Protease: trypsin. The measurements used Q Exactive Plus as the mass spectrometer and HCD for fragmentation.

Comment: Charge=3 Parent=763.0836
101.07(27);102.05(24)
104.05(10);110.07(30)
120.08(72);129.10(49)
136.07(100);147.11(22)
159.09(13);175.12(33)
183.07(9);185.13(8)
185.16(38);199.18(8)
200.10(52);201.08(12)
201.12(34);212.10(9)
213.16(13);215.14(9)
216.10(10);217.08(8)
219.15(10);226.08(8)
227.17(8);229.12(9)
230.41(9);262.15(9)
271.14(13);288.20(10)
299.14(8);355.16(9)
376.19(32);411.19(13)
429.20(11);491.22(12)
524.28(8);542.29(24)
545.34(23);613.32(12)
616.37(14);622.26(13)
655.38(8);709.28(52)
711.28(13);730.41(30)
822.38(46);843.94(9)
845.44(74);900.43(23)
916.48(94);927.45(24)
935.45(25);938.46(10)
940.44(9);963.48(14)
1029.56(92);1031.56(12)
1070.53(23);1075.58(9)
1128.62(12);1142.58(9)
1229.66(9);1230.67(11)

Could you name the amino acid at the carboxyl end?
R = arginine.

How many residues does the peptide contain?
It contains 23 residues.

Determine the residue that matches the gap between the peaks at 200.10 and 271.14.
The spacing of 71.04 matches alanine (A), whose residue mass is 71.04.

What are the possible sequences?
1) AQASAILSTSQTVLADNASLAVR, very strong, 99%

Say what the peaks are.
175.12 [y1] | 545.34 [y5] | 616.37 [y6] | 730.41 [y7] | 845.44 [y8] | 916.48 [y9] | 1029.56 [y10] | 1128.62 [y11] | 1229.66 [y12] | 200.10 [b2] | 271.14 [b3] | 429.20 [b5] | 542.29 [b6] | 655.38 [b7] | 183.07 [b2-NH3] | 411.19 [b5-H2O] | 524.28 [b6-H2O] | 1142.58 [b12-NH3] | 101.07 [Q immonium] | 1230.67 [y12 isotope]

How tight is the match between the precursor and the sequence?
The theoretical m/z is 763.0799, which gives an error of +4.8 ppm.

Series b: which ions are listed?
b2, b3, b5, b6 and b7.